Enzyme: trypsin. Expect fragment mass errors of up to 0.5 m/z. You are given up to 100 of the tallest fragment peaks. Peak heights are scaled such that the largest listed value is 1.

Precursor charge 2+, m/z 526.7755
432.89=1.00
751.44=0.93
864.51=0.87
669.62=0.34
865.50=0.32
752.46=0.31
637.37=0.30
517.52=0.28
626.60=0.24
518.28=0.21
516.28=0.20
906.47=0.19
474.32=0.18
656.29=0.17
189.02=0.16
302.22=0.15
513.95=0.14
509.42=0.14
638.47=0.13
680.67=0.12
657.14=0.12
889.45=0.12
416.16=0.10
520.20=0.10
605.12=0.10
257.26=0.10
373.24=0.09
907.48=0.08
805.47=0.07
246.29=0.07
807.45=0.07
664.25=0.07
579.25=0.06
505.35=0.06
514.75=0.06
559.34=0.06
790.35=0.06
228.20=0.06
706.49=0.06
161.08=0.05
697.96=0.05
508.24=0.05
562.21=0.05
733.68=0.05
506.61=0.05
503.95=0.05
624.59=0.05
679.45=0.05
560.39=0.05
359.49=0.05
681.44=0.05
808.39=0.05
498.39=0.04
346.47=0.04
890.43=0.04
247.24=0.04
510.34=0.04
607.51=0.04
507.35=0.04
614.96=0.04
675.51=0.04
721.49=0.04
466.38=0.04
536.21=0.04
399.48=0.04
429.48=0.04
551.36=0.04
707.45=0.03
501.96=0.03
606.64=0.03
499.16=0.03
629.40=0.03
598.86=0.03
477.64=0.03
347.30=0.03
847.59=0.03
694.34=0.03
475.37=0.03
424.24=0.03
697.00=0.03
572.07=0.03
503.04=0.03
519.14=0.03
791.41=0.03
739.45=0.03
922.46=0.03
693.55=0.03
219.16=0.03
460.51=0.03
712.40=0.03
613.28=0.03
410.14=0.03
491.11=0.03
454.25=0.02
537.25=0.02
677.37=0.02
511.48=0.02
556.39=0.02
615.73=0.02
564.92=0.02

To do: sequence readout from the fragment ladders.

Precursor neutral mass is 1051.536 Da (m/z 526.7755, charge state 2+).

y ions read from the C-terminal end; the starting point is water plus a proton (19.018):
y2 246.29: +227.27 = a mass that would fit A + R, or K/Q + V, or L/I + N
y4 474.32: +228.03 = a mass that would fit D + L/I, or E + V, or M + P, or N + N
y5 637.37: +163.05 = Y
y6 751.44: +114.07 = N
y7 864.51: +113.07 = L/I
The last y ion falls 188.03 short of MH+, which corresponds to a mass that would fit G + M, or S + T

b ions in order from the N-terminus, measured from a proton (1.007):
b2 189.02: +188.01 = a mass that would fit G + M, or S + T
b3 302.22: +113.20 = L/I
b4 416.16: +113.94 = N
b5 579.25: +163.09 = Y
b6 694.34: +115.09 = D
b7 807.45: +113.11 = L/I
b8 906.47: +99.02 = V
(MH+ - H2O) less the final b ion: 128.06 = K/Q

These singly charged ions give only part of the sequence: <188.01>LNYDLV(K/Q). Read L as L or I.

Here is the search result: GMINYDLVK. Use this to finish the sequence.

GM accounts for the 188.01 gap (calc. 188.062).
Peptide mass: 1051.537 Da (calculated).

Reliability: 99%
Fragment ions: 161.08 a2; 189.02 b2; 228.20 y2-18; 246.29 y2; 302.22 b3; 416.16 b4; 432.89 y7^2; 474.32 y4; 475.37 y4 13C; 562.21 b5-17; 579.25 b5; 637.37 y5; 638.47 y5 13C; 677.37 b6-17; 694.34 b6; 751.44 y6; 752.46 y6 13C; 790.35 b7-17; 791.41 b7-17 13C; 807.45 b7; 864.51 y7; 865.50 y7 13C; 889.45 b8-17; 890.43 b8-17 13C; 906.47 b8; 907.48 b8 13C